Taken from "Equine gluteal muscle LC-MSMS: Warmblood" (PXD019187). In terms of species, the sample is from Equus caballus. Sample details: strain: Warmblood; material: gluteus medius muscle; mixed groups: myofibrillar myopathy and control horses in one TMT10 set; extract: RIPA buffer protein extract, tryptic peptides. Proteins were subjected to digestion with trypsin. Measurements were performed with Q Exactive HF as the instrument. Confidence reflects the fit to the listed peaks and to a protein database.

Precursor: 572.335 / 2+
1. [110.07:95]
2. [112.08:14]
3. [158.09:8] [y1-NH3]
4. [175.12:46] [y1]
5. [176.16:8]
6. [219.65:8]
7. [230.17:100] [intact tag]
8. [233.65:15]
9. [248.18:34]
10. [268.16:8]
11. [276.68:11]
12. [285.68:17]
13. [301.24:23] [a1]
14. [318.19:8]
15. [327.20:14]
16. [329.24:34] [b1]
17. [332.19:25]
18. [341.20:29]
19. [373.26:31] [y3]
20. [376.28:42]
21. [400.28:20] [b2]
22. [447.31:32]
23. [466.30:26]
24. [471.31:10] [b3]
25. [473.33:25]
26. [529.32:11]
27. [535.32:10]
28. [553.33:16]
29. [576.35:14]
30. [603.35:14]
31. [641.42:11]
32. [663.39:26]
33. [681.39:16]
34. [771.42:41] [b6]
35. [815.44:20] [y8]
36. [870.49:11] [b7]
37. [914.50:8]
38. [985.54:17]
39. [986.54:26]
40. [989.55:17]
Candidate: [+229.1629]-VAAQGDVVR
Chance of being right: 0.99
Alternative assignments: n/a
Theoretical neutral mass: 1142.6611 Da; Bond coverage: 6 of 8; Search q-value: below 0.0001; Neutral mass: 1142.655 Da; Order taken from the database: Q4-D6